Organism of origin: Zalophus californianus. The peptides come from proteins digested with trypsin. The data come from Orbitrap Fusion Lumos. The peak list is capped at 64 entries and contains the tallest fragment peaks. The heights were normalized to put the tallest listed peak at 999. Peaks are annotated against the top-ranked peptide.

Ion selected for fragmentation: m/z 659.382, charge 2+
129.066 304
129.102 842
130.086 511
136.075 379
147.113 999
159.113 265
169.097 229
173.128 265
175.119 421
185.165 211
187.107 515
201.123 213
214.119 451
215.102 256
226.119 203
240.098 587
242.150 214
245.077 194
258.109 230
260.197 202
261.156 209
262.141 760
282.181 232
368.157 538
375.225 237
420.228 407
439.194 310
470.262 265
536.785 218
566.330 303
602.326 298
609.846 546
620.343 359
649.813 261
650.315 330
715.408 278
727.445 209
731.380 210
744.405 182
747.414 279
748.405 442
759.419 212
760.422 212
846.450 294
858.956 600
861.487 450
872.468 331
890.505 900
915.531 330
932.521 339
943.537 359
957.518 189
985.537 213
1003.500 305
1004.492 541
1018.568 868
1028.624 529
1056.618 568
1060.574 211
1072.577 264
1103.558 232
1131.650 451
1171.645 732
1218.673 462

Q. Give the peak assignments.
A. 129.10 (y1-18), 130.09 (y1-17), 136.08 (immonium Y), 147.11 (y1), 159.11 (a2), 169.10 (b2-18), 173.13 (int SL-28), 187.11 (b2), 201.12 (int SL), 242.15 (int LQ), 262.14 (y2), 282.18 (b3-18), 375.23 (y3), 566.33 (y9^2+), 609.85 (y10^2+), 727.45 (y6), 747.41 (b6), 890.51 (y7), 943.54 (b8), 1018.57 (y8), 1028.62 (a9), 1056.62 (b9), 1131.65 (y9), 1171.65 (b10), 1218.67 (y10)

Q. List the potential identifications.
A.
  VSLQYRPVIDK (near certain, 99%)

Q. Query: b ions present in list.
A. b2, b6, b8, b9 and b10.

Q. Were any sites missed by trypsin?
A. No site was missed.

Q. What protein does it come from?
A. Succinate dehydrogenase [ubiquinone] flavoprotein subunit, mitochondrial (SDHA, A0A6J2E1Z9), residues 638 to 648.